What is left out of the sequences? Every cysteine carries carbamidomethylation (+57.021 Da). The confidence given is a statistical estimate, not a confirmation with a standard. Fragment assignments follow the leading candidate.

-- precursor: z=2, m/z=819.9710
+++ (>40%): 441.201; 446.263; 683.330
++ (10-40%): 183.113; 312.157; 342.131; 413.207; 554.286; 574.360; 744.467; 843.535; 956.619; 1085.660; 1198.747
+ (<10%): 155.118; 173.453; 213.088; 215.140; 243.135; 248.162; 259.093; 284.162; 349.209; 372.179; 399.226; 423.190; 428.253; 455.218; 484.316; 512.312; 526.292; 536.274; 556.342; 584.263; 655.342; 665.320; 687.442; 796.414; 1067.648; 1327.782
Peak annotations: 441.20 b4; 446.26 y4; 683.33 b6; 744.47 y7; 312.16 b3; 843.54 y8; 554.29 b5; 1085.66 y10; 183.11 b2; 574.36 y5; 956.62 y9; 413.21 a4; 1198.75 y11; 428.25 y4-H2O; 526.29 a5; 796.41 b7; 399.23 int(EIVG); 243.14 int(EI); 372.18 int(EEI); 248.16 y2; 284.16 a3; 1067.65 y10-H2O; 155.12 a2; 423.19 b4-H2O; 259.09 int(EE); 687.44 y6; 665.32 b6-H2O; 215.14 int(EI-CO); 536.27 b5-H2O; 1327.78 y12; 349.21 y3
Likeliest peptide: [+26.0157]-VGEEIEIVGIKPTTK
Confidence in the match: 0.90
Runners-up: n/a
Theoretical neutral mass: 1637.9240 Da | Precursor mass error: +2.1 ppm | Share of listed intensity explained: 92% | Bond coverage: 12 of 14 | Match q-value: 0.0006 | From protein: Elongation factor Tu (tuf, Q8R603) | Protein's organism: Fusobacterium nucleatum

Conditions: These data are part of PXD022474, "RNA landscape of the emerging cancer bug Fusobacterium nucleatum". The sample is from Fusobacterium nucleatum subsp. nucleatum ATCC 23726. Sample details: strain: ATCC 23726. The protease here was trypsin. Note that the data were acquired on Orbitrap Fusion with HCD fragmentation.